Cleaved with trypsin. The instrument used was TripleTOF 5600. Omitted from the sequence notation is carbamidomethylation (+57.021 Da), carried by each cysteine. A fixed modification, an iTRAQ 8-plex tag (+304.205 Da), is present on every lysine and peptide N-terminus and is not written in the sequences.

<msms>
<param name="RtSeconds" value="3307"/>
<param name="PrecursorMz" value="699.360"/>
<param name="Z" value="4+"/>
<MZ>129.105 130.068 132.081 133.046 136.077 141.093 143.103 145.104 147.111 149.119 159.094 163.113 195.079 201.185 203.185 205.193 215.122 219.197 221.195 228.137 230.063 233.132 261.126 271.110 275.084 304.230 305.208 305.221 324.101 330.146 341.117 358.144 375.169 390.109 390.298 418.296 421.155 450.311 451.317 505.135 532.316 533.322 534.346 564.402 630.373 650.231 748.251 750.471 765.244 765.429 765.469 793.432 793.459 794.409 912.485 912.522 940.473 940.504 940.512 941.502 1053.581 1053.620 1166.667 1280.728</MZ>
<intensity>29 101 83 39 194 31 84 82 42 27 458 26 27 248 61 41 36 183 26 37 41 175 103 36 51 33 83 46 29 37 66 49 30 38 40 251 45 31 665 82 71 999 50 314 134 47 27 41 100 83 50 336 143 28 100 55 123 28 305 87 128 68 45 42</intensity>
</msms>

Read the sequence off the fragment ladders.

The precursor appears at m/z 699.360 with charge 4+; its neutral mass is 2793.411 Da.

Start at 19.018 (water plus a proton) and follow the y series from the C-terminus:
y1 451.317: +432.299 = K(+304.21)
y2 564.402: +113.085 = L/I
y3 750.471: +186.069 = W
Interval from the last y ion to the full peptide (MH+): 2043.95 = a gap, not read here

With a proton (1.007) as the starting point, the b ladder from the N-terminus reads:
b1 418.296: +417.289 = L/I with the terminal +304.21
b2 533.322: +115.026 = D
b3 630.373: +97.051 = P
b4 793.432: +163.059 = Y
b5 940.512: +147.080 = F
b6 1053.581: +113.069 = L/I
b7 1166.667: +113.086 = L/I
b8 1280.728: +114.061 = N

The complement of y 750.471 lies 764.23 from b 1280.728: a gap, not read here

That gives LDPYFLLN<764.23>WLK; these steps do not settle the rest. Any L could be I.

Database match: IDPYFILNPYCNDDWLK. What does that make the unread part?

PYC(+57.02)NDD accounts for the 764.23 gap (calc. 764.244).
Total: 2793.430 Da calculated, 2793.411 Da from the precursor.

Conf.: 99%
Marked peaks:
Imm-Y	136.077
Imm-W	159.094
internal-YC	324.101
internal-CND	390.109
a1	390.298
b1	418.296
internal-PYC	421.155
y1	451.317
internal-CNDD	505.135
b2	533.322
y2	564.402
b3	630.373
y3	750.471
internal-PYCNDD	765.244
b4	793.432
b5	940.512
b6	1053.581
b7	1166.667
b8	1280.728